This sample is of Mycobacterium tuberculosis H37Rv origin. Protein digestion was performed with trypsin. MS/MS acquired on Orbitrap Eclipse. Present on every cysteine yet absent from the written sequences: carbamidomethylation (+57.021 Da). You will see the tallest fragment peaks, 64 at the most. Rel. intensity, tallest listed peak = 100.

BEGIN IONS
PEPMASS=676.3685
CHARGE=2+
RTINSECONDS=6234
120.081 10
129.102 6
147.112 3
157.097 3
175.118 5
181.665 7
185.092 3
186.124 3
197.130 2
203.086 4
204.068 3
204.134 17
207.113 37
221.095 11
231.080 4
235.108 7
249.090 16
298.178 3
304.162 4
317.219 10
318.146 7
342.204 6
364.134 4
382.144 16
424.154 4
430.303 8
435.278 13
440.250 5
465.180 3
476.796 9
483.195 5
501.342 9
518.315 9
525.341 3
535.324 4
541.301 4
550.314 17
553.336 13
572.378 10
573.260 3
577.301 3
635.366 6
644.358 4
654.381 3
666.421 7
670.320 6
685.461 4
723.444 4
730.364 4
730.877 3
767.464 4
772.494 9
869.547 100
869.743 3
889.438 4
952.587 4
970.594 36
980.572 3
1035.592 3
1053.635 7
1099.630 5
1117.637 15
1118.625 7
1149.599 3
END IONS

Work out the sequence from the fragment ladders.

Given a precursor m/z of 676.3685 and a charge of 2+, the neutral mass equals 1350.722 Da.

y series | from C-terminus | start H2O + H+ (19.018):
y1 147.112: +128.094 = K
y2 204.134: +57.022 = G
y3 317.219: +113.085 = L/I
y4 430.303: +113.084 = L/I
y5 501.342: +71.039 = A
y6 572.378: +71.036 = A
y7 685.461: +113.083 = L/I
y8 772.494: +87.033 = S
y9 869.547: +97.053 = P
y10 970.594: +101.047 = T
y11 1117.637: +147.043 = M(+15.99)
Whole peptide (MH+) minus the last y ion: 234.09 = possibly A + Y, or F + S, or H + P

b ions in order from the N-terminus, measured from a proton (1.007):
b2 235.108: +234.101 = possibly A + Y, or F + S, or H + P
b3 382.144: +147.036 = M(+15.99)
b4 483.195: +101.051 = T

Partial sequence: [gap 234.101]M[+15.9949]TPSLAALLGK. L = Leu or Ile.

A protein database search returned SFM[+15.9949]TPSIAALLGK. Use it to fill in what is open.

Gap 234.101 -> SF (234.100)
The whole peptide comes to 1350.722 Da, against 1350.722 measured.

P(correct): 99%
Fragment matches:
m/z 869.55: y9
m/z 207.11: a2
m/z 970.59: y10
m/z 550.31: y11-H2O^2
m/z 204.13: y2
m/z 382.14: b3
m/z 249.09: internal-M[+15.9949]T
m/z 1117.64: y11
m/z 435.28: y9^2
m/z 553.34: internal-PSIAAL
m/z 221.10: internal-M[+15.9949]T-CO
m/z 120.08: imm(F)
m/z 317.22: y3
m/z 572.38: y6
m/z 476.80: y10-H2O^2
m/z 772.49: y8
m/z 501.34: y5
m/z 430.30: y4
m/z 318.15: b3-CH4SO
m/z 1053.64: y11-CH4SO
m/z 235.11: b2
m/z 129.10: y1-H2O
m/z 483.20: b4
m/z 440.25: internal-PSIAA
m/z 1099.63: y11-H2O
m/z 231.08: internal-M[+15.9949]T-H2O
m/z 364.13: b3-H2O
m/z 952.59: y10-H2O
m/z 685.46: y7
m/z 147.11: y1
m/z 465.18: b4-H2O
m/z 298.18: internal-PSI
m/z 186.12: y2-H2O
m/z 157.10: internal-PS-CO
m/z 185.09: internal-PS